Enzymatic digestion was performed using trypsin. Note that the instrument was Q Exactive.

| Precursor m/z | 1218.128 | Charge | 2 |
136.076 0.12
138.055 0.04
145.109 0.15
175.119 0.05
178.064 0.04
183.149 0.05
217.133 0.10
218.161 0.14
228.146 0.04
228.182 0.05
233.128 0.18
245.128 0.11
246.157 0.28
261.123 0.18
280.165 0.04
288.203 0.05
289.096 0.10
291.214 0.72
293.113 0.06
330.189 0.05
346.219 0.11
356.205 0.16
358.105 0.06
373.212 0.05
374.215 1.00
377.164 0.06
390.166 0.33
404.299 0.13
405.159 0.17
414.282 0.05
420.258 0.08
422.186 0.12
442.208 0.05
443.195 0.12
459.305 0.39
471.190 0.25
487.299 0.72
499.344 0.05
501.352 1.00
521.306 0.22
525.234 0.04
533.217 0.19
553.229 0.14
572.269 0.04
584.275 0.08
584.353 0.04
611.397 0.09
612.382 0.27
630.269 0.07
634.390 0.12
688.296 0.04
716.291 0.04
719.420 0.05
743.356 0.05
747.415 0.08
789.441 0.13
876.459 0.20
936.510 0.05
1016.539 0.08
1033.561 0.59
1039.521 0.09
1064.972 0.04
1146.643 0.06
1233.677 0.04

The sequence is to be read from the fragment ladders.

At charge 2+, a precursor m/z of 1218.128 gives a neutral mass of 2434.241 Da.

We read the y series from the C-terminus, starting from water plus a proton (19.018):
y1 291.214: +272.196 = K(+144.10)
y2 404.299: +113.085 = L/I
y3 501.352: +97.053 = P
y5 789.441: +288.089 = a gap that fits C(+57.02) + Q (order open)
y6 936.510: +147.069 = F
y7 1033.561: +97.051 = P
y8 1146.643: +113.082 = L/I
y9 1233.677: +87.034 = S
Delta (MH+ - last y): 1201.57 = a gap (residues unknown)

Here is the b series, read from the N-terminus and starting from a proton (1.007):
b1 246.157: +245.150 = T with the terminal +144.10
b2 374.215: +128.058 = Q
b3 487.299: +113.084 = L/I
b4 584.353: +97.054 = P
b5 747.415: +163.062 = Y
b6 876.459: +129.044 = E
b7 1039.521: +163.062 = Y

Between the cleavages of b 1039.521 and y 1233.677, by the precursor mass: 163.06 = Y

Sequence with mass gaps: (itraq4)-TQLPYEYYSLPF[288.089 Da]PLK(itraq4). Leu and Ile weigh the same, so both are written L.

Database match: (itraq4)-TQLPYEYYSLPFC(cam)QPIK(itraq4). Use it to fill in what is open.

The gap of 288.089 is C(cam)Q, calculated 288.089.
Whole peptide: calculated 2434.249 Da, measured 2434.241.

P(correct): 99%
Assigned peaks: 136.08 is imm. Y, 145.11 is tag ion, 217.13 is int(PF-CO), 218.16 is a1, 233.13 is int(PY-CO), 245.13 is int(PF), 246.16 is b1, 261.12 is int(PY), 289.10 is int(C(cam)Q), 291.21 is y1, 293.11 is int(YE), 346.22 is a2, 356.21 is b2-H2O, 374.22 is b2, 390.17 is int(PYE), 404.30 is y2, 405.16 is int(PFC(cam)), 459.31 is a3, 487.30 is b3, 501.35 is y3, 533.22 is int(PFC(cam)Q), 553.23 is int(PYEY), 584.35 is b4, 611.40 is y4-H2O, 612.38 is y4-NH3, 630.27 is int(PFC(cam)QP), 716.29 is int(PYEYY), 719.42 is a5, 743.36 is int(PFC(cam)QPI), 747.42 is b5, 789.44 is y5, 876.46 is b6, 936.51 is y6, 1016.54 is y7-NH3, 1033.56 is y7, 1039.52 is b7, 1146.64 is y8, 1233.68 is y9